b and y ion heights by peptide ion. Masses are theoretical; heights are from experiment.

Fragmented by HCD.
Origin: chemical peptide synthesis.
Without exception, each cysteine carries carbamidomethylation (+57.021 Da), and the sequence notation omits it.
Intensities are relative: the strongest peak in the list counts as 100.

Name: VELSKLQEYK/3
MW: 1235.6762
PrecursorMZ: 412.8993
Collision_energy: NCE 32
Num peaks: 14
147.1128 57 y(1)
229.1183 55 b(2)
310.1761 95 y(2)
404.7318 31 y(6)^2
439.2187 21 y(3)
448.2478 60 y(7)^2
504.7899 34 y(8)^2
567.2773 37 y(4)
569.3112 19 y(9)^2
680.3614 100 y(5)
808.4564 36 y(6)
895.4883 78 y(7)
927.5146 1 b(8)
1008.5724 2 y(8)

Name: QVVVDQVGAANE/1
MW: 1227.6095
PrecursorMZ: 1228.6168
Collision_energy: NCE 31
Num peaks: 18
228.1343 74 b(2)
262.1034 17 y(2)
327.2027 100 b(3)
333.1405 8 y(3)
404.1776 4 y(4)
426.2711 40 b(4)
461.1991 16 y(5)
541.2980 77 b(5)
560.2675 22 y(6)
669.3566 94 b(6)
688.3260 9 y(7)
768.4250 40 b(7)
803.3530 3 y(8)
825.4465 15 b(8)
896.4836 12 b(9)
902.4214 3 y(9)
967.5208 10 b(10)
1081.5636 3 b(11)

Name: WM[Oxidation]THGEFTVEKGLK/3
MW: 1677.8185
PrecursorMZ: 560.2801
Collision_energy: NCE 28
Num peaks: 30
147.1128 48 y(1)
223.1603 7 y(4)^2
260.1969 7 y(2)
315.1287 7 b(5)^2
317.2183 27 y(3)
334.1220 25 b(2)
337.2158 28 y(6)^2
379.6500 27 b(6)^2
387.7396 21 y(7)^2
435.1697 4 b(3)
445.3133 30 y(4)
453.1842 17 b(7)^2
461.2738 34 y(8)^2
503.7080 12 b(8)^2
525.7951 4 y(9)^2
572.2286 12 b(4)
574.3559 93 y(5)
617.7635 5 b(10)^2
622.8353 43 y(11)^2
673.3591 100 y(12)^2
710.3217 8 b(12)^2
746.8768 91 y(13)^2
758.2927 28 b(6)
774.4720 55 y(7)
905.3610 13 b(7)
921.5404 18 y(8)
1006.4088 14 b(8)
1105.4772 7 b(9)
1107.6045 11 y(10)
1234.5198 7 b(10)